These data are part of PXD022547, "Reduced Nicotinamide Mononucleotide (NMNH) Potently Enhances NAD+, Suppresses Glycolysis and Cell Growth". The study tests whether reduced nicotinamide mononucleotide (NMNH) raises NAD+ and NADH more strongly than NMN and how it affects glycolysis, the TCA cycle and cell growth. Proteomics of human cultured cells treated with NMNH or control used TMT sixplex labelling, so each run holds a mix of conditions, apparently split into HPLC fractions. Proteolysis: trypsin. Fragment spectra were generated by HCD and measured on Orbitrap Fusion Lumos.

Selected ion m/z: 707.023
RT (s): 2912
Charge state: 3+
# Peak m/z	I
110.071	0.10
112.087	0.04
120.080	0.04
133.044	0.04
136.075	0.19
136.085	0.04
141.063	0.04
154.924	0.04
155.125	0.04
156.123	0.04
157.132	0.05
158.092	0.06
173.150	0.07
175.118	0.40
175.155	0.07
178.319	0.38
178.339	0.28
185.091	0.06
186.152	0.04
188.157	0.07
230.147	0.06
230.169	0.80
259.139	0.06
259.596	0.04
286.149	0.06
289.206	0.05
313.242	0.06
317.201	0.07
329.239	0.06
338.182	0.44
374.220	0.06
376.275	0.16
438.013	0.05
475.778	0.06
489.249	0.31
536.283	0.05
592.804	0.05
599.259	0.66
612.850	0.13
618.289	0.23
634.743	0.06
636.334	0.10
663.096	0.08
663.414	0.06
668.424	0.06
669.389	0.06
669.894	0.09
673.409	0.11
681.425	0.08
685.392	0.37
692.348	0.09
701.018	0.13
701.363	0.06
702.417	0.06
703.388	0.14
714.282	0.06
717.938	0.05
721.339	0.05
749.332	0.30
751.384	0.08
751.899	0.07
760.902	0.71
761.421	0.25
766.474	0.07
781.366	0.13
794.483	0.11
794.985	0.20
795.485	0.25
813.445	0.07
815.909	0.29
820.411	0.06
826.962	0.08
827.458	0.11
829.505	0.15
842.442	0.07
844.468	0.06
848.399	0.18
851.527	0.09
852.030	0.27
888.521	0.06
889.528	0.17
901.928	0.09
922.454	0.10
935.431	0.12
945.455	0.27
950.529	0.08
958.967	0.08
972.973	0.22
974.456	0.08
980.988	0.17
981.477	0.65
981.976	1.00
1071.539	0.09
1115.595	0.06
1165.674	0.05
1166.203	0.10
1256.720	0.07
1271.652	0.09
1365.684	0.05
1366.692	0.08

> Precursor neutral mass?
2118.047 Da; that is (m/z − 1.00728) times 3.

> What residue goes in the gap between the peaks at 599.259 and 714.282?
gap=115.023; residue=aspartate (D); residue mass=115.027

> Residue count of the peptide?
14 amino acid residues.

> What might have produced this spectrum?
(tmt)-SGDEMVSLK(tmt)DYC(cam)TR
Reliability: 99%

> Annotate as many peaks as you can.
175.12 = y1+ +R | 599.26 = y4+ +YC(cam)T | 714.28 = y5+ +D | 1071.54 = y6+ +K(tmt) | 536.28 = y6++ | 1271.65 = y8+ +SL | 636.33 = y8++ | 751.38 = y10++ +MV | 815.91 = y11++ +E | 901.93 = y13++ +GD | 317.20 = b1+ +(tmt)-S | 374.22 = b2+ +G | 489.25 = b3+ +D | 618.29 = b4+ +E | 749.33 = b5+ +M | 848.40 = b6+ +V | 935.43 = b7+ +S | 703.39 = b9++ +LK(tmt) | 760.90 = b10++ +D | 842.44 = b11++ +Y | 922.45 = b12++ +C(cam) | 972.97 = b13++ +T | 158.09 = y1-NH3+ | 259.14 = y2-NH3+ | 751.90 = b10-H2O++ | 289.21 = a1+ | 721.34 = a5+ | 701.02 = precursor-H2O+++ | 673.41 = internal SLK(tmt)D | 112.09 = R-NH3 immonium | 133.04 = C(cam) immonium | 136.08 = Y immonium | 230.17 = intact tag

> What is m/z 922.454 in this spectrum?
At m/z 922.454 the ion is b12++, which denotes the first 12 residues (SGDEMVSLKDYC), charge 2+.

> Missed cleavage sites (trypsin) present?
1, located after K9.